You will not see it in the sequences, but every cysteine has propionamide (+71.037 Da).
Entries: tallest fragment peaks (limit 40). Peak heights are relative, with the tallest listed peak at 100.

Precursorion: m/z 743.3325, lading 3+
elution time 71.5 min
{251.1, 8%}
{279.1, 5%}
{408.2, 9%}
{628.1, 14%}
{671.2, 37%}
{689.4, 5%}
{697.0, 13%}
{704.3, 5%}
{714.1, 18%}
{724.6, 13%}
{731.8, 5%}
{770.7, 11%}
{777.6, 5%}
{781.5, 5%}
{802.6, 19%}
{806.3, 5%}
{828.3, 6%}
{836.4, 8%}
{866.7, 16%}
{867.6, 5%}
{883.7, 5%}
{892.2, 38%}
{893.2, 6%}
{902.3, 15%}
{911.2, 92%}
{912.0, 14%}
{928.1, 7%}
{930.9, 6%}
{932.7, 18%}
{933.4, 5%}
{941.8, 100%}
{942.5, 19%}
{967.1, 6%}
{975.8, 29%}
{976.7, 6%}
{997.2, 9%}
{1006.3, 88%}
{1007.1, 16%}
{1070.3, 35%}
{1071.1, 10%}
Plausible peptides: {"DYEPLYHPDYVFDQVEQA": 0.99}
Modified residues: none
Elemental formula: C103H138N22O34
Calculated monoisotopic mass: 2226.9746 Da
Error: +0.5 ppm
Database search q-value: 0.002
Assigned peaks: a2 (251.1) | b2 (279.1) | b3 (408.2) | y6 (689.4) | b11²⁺ (697.0) | y12²⁺ (724.6) | b12²⁺ (770.7) | b6 (781.5) | y13²⁺ (806.3) | b13²⁺ (828.3) | y7 (836.4) | b14²⁺ (892.2) | y15²⁺ (911.2) | b15-H2O²⁺ (932.7) | b15²⁺ (941.8) | y16²⁺ (975.8) | b16-H2O²⁺ (997.2) | b16²⁺ (1006.3) | b17²⁺ (1070.3)

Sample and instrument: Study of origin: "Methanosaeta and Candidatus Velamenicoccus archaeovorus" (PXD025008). Sample conditions: run type: fraction series; organism: Methanosaeta and Candidatus Velamenicoccus archaeovorus (enrichment culture); material: cells; medium: methanogenic medium with limonene as carbon source; extract: 10 000 S pellet (10kS cells); fraction: gel slice 10. Digestion enzyme: trypsin. Instrument used: LTQ Orbitrap Velos. Fragmentation used: CID. Fragment tolerance: 0.5 m/z.